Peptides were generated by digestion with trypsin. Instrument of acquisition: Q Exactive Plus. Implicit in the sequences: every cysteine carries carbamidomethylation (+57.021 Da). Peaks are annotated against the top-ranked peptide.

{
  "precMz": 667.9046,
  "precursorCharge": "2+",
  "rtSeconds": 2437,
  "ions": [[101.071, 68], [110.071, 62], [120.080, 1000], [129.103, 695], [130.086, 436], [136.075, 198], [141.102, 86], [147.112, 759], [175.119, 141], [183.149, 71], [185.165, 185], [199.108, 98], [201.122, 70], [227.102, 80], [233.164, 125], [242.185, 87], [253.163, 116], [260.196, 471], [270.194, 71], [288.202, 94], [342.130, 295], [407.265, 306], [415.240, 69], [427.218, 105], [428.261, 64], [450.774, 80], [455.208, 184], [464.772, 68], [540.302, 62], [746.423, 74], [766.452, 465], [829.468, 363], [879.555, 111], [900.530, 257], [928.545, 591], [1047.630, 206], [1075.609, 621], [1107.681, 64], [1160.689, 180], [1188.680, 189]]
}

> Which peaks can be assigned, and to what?
147.11 y_1
260.20 y_2
407.27 y_3
270.19 b_2
829.47 b_7
415.24 b_7++
928.55 b_8
464.77 b_8++
1075.61 b_9
1188.68 b_10
129.10 y_1-H2O
130.09 y_1-NH3
242.19 y_2-H2O
253.16 b_2-NH3
1160.69 a_10
101.07 Q immonium
120.08 F immonium

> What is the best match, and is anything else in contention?
1. LRQIFNGVFLK (prob. 0.99)

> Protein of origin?
Large ribosomal subunit protein uL30y (RPL7B, P60040), residues 108 to 118 (other genes whose proteins hold it: 3).

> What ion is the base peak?
Identity of m/z 120.080: F immonium - the immonium ion of phenylalanine.

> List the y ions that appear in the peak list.
y1, y2 and y3.